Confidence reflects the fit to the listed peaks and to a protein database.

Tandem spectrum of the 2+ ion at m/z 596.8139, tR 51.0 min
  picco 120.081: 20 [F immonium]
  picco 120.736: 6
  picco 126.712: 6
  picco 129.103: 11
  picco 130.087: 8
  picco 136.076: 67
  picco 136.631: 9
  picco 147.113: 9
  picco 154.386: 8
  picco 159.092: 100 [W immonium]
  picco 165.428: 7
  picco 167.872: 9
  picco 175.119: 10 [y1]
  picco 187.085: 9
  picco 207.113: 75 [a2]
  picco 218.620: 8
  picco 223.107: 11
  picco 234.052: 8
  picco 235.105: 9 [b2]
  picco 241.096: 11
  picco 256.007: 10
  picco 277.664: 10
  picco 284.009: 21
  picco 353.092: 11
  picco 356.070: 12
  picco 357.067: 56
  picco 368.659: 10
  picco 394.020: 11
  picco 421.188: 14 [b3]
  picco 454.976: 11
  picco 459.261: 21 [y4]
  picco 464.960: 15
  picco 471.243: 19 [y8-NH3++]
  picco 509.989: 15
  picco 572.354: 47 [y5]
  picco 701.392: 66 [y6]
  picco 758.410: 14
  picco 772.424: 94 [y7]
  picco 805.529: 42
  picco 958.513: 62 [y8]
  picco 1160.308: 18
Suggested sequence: SFWAELNVAR
Match probability: 0.99
Share of listed intensity explained: 55%
Backbone bonds with an ion: 6 of 9
Source protein: Proto-oncogene serine/threonine-protein kinase mos (MOS, P00540)
Location: 102-111
Precursor neutral mass: 1191.613 Da

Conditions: Species sampled: Homo sapiens. Cleaved with trypsin. Precursors were fragmented using HCD.